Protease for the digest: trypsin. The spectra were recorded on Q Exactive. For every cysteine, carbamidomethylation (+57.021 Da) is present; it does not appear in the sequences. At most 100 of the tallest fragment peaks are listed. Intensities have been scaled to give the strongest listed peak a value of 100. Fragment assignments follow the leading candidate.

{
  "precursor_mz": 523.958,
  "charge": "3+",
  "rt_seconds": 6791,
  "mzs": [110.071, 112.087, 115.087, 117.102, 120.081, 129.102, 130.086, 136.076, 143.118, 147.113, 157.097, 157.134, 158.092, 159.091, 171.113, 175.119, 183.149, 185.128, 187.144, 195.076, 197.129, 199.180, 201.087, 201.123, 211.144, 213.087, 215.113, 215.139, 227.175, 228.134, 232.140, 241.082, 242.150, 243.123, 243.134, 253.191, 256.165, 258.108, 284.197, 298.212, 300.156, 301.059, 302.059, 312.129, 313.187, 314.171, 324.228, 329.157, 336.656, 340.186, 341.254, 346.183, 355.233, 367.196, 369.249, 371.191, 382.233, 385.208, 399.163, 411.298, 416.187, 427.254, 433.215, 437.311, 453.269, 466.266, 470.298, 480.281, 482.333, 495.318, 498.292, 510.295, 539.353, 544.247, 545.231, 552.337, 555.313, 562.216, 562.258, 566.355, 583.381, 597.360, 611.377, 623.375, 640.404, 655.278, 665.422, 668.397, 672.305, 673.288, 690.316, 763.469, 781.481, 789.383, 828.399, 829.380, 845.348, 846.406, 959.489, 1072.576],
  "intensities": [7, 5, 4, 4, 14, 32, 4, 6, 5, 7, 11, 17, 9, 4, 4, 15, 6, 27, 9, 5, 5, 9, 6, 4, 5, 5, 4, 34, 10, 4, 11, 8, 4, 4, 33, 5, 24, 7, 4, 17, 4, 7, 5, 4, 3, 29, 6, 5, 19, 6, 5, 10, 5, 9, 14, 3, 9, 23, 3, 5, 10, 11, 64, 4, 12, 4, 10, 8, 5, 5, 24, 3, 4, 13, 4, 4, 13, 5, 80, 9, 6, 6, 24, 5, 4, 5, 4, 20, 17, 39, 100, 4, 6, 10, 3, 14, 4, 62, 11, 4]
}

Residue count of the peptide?
A total of 15 residues.

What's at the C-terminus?
Arginine, i.e. R.

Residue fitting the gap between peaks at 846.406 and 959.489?
Observed difference: 113.083. Matching residue: leucine or isoleucine (L/I). Residue mass: 113.084.

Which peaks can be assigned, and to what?
- 175.119: y1 +R
- 232.140: y2 +G
- 346.183: y3 +N
- 433.215: y4 +S
- 562.258: y5 +E
- 690.316: y6 +Q
- 789.383: y7 +V
- 846.406: y8 +G
- 959.489: y9 +L
- 1072.576: y10 +L
- 243.134: b2 +LE
- 314.171: b3 +A
- 427.254: b4 +L
- 498.292: b5 +A
- 611.377: b6 +L
- 781.481: b8 +LG
- 158.092: y1-NH3
- 215.113: y2-NH3
- 329.157: y3-NH3
- 416.187: y4-NH3
- 544.247: y5-H2O
- 545.231: y5-NH3
- 672.305: y6-H2O
- 673.288: y6-NH3
- 336.656: y6-H2O++
- 828.399: y8-H2O
- 829.380: y8-NH3
- 480.281: b5-H2O
- 763.469: b8-H2O
- 215.139: a2
- 470.298: a5
- 583.381: a6
- 129.102: GV-CO internal
- 143.118: LG-CO internal
- 157.097: GV internal
- 157.134: AL-CO internal
- 171.113: LG internal
- 185.128: AL internal
- 199.180: LL-CO internal
- 201.087: EA internal
- 227.175: LL internal
- 228.134: VQ internal
- 256.165: ALA internal
- 258.108: QE internal
- 284.197: LLG internal
- 298.212: LAL internal
- 355.233: ALLG internal
- 369.249: ALAL internal
- 385.208: EALA internal
- 411.298: LALL internal
- 112.087: imm. R-NH3

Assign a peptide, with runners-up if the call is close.
#1 LEALALLGVQESNGR (99%)